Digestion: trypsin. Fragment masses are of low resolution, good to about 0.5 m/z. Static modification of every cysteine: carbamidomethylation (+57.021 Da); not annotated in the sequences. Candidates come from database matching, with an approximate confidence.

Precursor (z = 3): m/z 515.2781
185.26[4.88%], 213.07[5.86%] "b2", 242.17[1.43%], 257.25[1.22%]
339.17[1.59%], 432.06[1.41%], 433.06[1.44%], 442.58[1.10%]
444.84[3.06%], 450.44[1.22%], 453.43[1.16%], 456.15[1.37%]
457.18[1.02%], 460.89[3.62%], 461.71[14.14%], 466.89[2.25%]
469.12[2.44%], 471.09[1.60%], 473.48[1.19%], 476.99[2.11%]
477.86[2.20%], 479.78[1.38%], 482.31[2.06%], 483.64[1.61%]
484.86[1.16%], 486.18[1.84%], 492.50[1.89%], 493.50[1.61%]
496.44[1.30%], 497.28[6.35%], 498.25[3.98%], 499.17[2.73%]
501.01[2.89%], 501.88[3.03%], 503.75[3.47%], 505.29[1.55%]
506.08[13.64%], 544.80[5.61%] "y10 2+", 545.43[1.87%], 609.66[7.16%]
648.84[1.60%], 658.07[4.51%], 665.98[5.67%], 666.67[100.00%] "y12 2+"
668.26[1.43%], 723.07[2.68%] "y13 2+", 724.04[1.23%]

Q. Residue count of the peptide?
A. A total of 14 residues.

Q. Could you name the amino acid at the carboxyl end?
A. Residue: arginine (R).

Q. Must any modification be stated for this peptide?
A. Modifications to report: none.

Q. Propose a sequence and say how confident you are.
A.
* VINESTNQNAAVKR, 0.99

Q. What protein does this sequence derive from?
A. Protein translocase subunit SecF (secF, P0AG95, Escherichia coli), residues 117 to 130.

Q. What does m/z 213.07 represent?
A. You are looking at b2 at m/z 213.07, which corresponds to the first 2 residues (VI), charge 1+.

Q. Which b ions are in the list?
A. b2.